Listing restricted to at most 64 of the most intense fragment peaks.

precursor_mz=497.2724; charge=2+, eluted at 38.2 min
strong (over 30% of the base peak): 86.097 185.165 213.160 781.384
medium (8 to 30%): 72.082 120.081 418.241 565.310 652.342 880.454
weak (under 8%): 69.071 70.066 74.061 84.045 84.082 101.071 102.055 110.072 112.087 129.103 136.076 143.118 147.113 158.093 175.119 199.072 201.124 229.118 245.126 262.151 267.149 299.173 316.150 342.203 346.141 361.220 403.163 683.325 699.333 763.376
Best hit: IVESFGVSR, 99%
PTMs: none
Chemical formula: C44H72N12O14
Theoretical neutral mass: 992.5291 Da
Share of listed intensity explained: 91%
Bonds covered: 8 of 8
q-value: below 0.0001
Taxon: Paracoccus denitrificans
Order not shown by the fragments: none
Peaks accounted for:
ion	m/z
L/I immonium	86.097
a2	185.165
y7	781.384
b2	213.160
V immonium	72.082
y6	652.342
F immonium	120.081
y4	418.241
y8	880.454
y5	565.310
y7-H2O	763.376
y1	175.119
y2	262.151
internal VE-CO	201.124
internal VE	229.118
E immonium	102.055
E-H2O immonium	84.045
y2-NH3	245.126
b3	342.203
y3	361.220
y1-NH3	158.093
R-NH3 immonium	112.087
internal VES	316.150

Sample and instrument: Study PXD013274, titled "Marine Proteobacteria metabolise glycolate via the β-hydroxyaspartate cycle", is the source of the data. Sample species: Paracoccus denitrificans PD1222. Proteins were digested with trypsin. Mass spectrometer used: Q Exactive.